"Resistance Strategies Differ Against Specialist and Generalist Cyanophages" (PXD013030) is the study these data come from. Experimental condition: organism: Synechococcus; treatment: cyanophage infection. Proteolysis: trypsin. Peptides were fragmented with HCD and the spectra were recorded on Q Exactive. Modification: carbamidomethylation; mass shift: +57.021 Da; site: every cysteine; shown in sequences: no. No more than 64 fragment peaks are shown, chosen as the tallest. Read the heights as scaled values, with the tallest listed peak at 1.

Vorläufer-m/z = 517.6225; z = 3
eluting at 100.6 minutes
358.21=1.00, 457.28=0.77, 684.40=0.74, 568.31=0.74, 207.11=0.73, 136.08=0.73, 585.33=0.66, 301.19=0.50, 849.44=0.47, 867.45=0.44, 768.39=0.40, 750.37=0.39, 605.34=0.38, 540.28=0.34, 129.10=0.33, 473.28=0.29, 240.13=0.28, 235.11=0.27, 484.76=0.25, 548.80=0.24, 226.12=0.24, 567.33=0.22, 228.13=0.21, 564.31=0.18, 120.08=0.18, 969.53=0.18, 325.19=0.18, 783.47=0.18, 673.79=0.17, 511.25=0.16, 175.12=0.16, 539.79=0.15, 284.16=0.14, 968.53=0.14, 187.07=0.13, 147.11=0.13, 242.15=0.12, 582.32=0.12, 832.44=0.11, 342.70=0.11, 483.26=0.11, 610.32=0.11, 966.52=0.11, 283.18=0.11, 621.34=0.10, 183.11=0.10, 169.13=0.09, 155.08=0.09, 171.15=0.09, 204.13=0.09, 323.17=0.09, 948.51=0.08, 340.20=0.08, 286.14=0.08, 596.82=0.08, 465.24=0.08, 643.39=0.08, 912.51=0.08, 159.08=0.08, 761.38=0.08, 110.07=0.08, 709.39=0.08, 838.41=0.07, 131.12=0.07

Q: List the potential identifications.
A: EKPQVGEVVQVGPGK (prob. 99%)

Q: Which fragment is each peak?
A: 147.11 -> y1 | 204.13 -> y2 | 301.19 -> y3 | 358.21 -> y4 | 457.28 -> y5 | 585.33 -> y6 | 684.40 -> y7 | 342.70 -> y7++ | 783.47 -> y8 | 912.51 -> y9 | 969.53 -> y10 | 483.26 -> b4 | 582.32 -> b5 | 768.39 -> b7 | 867.45 -> b8 | 966.52 -> b9 | 129.10 -> y1-H2O | 283.18 -> y3-H2O | 340.20 -> y4-H2O | 568.31 -> y6-NH3 | 240.13 -> b2-H2O | 465.24 -> b4-H2O | 564.31 -> b5-H2O | 621.34 -> b6-H2O | 750.37 -> b7-H2O | 849.44 -> b8-H2O | 948.51 -> b9-H2O | 155.08 -> int. GP | 159.08 -> int. GE-CO | 187.07 -> int. GE | 226.12 -> int. PQ | 228.13 -> int. QV | 286.14 -> int. VGE | 325.19 -> int. PQV | 511.25 -> int. PQVGE | 610.32 -> int. PQVGEV